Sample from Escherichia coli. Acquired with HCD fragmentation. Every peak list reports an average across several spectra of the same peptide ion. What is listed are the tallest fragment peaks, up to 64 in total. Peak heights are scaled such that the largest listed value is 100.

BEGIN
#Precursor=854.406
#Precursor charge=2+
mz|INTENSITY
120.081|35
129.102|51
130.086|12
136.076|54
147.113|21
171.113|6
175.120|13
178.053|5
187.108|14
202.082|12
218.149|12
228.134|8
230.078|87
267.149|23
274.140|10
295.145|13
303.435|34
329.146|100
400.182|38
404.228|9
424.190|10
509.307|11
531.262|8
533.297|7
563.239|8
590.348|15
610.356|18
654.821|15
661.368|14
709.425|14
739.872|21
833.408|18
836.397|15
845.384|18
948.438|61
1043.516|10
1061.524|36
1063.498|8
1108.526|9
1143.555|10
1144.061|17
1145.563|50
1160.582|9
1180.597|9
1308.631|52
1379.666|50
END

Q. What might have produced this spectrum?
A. NDVAYC[Carbamidomethyl]EFVTKYAK
Probability: 0.99

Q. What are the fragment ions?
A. 120.08 [immonium F], 129.10 [y1-H2O], 130.09 [y1-NH3], 136.08 [immonium Y], 147.11 [y1], 171.11 [int. VA], 202.08 [a2], 218.15 [y2], 230.08 [b2], 329.15 [b3], 400.18 [b4], 509.31 [y4], 610.36 [y5], 654.82 [y10²⁺], 709.43 [y6], 739.87 [y12²⁺], 1145.56 [y9], 1308.63 [y10], 1379.67 [y11]

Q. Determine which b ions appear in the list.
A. b2, b3 and b4.